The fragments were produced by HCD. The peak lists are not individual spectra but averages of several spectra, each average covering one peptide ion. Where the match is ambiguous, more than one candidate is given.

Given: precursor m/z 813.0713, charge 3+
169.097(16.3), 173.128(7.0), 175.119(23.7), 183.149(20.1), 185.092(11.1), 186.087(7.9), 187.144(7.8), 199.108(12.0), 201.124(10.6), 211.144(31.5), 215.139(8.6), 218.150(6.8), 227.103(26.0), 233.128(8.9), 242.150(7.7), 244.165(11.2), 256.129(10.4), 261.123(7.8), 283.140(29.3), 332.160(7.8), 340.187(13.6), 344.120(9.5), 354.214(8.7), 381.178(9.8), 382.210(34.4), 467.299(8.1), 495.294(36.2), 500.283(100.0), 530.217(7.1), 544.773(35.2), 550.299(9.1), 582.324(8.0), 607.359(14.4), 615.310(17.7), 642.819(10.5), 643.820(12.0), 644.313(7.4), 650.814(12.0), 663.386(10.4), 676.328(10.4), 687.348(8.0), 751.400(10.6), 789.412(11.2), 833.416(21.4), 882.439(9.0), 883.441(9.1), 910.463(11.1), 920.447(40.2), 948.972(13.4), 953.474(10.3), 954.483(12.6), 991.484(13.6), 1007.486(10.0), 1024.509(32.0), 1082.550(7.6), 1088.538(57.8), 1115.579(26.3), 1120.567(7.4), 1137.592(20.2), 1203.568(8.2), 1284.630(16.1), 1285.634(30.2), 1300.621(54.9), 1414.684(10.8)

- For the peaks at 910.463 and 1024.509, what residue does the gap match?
  The spacing comes out at 114.046. That corresponds to asparagine (N), residue mass 114.043.

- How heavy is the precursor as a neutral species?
  2436.192 Da, calculated as (m/z − 1.00728) × 3.

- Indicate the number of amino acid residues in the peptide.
  It contains 23 residues.

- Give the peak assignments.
  169.097 int PA, 173.128 int IS-CO, 175.119 y1, 183.149 int IP-CO, 186.087 int GQ, 201.124 int IS, 211.144 int IP, 256.129 int PAS, 283.140 b3, 344.120 int NDN, 354.214 a4, 381.178 int PDPA, 382.210 b4, 467.299 a5, 495.294 b5, 500.283 y4, 544.773 y10++, 582.324 b6, 615.310 y5, 650.814 y12++, 663.386 b7-H2O, 833.416 y7, 910.463 b9, 920.447 y8, 991.484 y9, 1007.486 b10-NH3, 1024.509 b10, 1088.538 y10, 1120.567 b11-NH3, 1137.592 b11, 1203.568 y11, 1300.621 y12

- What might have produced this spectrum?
  PGQVISVNDNIPDPASFADPVER
ID confidence: 99%

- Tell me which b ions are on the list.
  b3, b4, b5, b6, b9, b10 and b11.